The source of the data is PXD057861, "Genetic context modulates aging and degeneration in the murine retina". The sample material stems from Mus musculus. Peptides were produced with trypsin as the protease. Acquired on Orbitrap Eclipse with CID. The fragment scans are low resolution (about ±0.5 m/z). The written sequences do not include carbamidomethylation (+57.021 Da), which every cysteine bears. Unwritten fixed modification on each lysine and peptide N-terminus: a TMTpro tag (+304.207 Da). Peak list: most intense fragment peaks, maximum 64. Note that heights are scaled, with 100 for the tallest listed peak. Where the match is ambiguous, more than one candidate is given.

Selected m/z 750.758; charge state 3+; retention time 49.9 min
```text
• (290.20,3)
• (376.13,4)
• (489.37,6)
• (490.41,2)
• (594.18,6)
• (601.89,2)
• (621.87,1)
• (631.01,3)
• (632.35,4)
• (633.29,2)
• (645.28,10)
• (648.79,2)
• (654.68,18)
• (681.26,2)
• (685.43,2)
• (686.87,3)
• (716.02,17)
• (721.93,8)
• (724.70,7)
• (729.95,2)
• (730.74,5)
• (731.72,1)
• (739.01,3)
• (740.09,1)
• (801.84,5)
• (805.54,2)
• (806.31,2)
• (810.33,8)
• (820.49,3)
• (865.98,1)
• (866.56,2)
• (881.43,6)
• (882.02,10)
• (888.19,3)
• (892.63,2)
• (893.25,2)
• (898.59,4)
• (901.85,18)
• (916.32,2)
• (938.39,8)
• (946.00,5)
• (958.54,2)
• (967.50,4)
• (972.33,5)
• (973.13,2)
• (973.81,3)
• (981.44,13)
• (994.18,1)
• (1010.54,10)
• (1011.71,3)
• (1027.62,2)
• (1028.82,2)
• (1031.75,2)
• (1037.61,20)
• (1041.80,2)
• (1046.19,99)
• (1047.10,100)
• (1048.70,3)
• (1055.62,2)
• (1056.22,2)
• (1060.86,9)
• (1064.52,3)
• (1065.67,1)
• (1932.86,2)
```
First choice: AIPVSREEKPSSAPSS
ID confidence: 99%
Elemental formula: C85[13C]14H166N22[15N]4O32 | Bonds covered: 9 of 15
What each peak is:
y3	290.20
b1	376.13
b2	489.37
b2 13C	490.41
b8^2	594.18
b11^3	601.89
b12^3	631.01
y7	632.35
y7 13C	633.29
b13^3	654.68
b14^3	686.87
b15^3	716.02
b9^2	810.33
y14^2	881.43
b11-18^2	893.25
b11^2	901.85
y15^2	938.39
b13-18^2	972.33
b13^2	981.44
y8	1064.52
y8 13C	1065.67